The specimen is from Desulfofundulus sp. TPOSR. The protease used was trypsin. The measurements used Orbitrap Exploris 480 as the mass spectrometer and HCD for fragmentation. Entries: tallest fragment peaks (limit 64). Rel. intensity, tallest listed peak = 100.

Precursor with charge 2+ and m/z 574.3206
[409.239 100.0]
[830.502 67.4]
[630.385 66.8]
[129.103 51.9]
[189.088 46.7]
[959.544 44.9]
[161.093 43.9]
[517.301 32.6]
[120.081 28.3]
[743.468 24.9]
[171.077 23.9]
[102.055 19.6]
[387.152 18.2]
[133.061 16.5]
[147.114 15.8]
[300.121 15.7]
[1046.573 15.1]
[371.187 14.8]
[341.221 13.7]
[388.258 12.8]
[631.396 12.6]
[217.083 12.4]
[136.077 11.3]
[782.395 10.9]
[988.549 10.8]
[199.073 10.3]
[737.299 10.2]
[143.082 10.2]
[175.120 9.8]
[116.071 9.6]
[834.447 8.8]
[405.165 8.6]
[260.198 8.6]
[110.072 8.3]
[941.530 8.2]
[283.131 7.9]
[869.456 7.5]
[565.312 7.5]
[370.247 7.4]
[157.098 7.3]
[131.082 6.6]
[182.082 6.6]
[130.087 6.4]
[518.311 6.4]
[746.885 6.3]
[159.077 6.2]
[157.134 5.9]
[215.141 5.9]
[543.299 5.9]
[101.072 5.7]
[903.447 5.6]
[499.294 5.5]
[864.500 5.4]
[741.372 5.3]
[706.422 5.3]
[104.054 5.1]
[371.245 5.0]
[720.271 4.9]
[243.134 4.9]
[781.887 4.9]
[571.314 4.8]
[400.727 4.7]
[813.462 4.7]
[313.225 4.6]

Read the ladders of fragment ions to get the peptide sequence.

Converting the precursor at m/z 574.3206 (2+) to neutral mass gives 1146.627 Da.

y series, C-terminal residue first, counted from water plus a proton (19.018):
y1 147.114: +128.096 = K
y2 260.198: +113.084 = L/I
y3 388.258: +128.060 = Q
y4 517.301: +129.043 = E
y5 630.385: +113.084 = L/I
y6 743.468: +113.083 = L/I
y7 830.502: +87.034 = S
y8 959.544: +129.042 = E
y9 1046.573: +87.029 = S
Going from the last y ion to the whole peptide (MH+): 101.06 = T

b series | from N-terminus | start H+ (1.007):
b2 189.088: +188.081 = a gap that could be G + M, or S + T
b4 405.165: +216.077 = a gap that could be C + L/I, or D + T, or E + S

The match is the peptide TSESILEQIK. Its calculated mass is 1146.613 Da. The ladders do not distinguish L from I.

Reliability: 0.90
Fragment matches: {"y1": 147.114, "y2": 260.198, "y3": 388.258, "y4": 517.301, "y5": 630.385, "y6": 743.468, "y7": 830.502, "y8": 959.544, "y9": 1046.573, "b2": 189.088, "b4": 405.165, "y1-H2O": 129.103, "y1-NH3": 130.087, "y3-H2O": 370.247, "y4-H2O": 499.294, "y8-H2O": 941.530, "b2-H2O": 171.077, "b3-H2O": 300.121, "b4-H2O": 387.152, "a2": 161.093, "precursor-H2O(2+)": 565.312, "internal-SE-H2O": 199.073, "internal-LE-CO": 215.141, "internal-SE": 217.083, "internal-LE": 243.134, "imm(Q)": 101.072, "imm(E)": 102.055}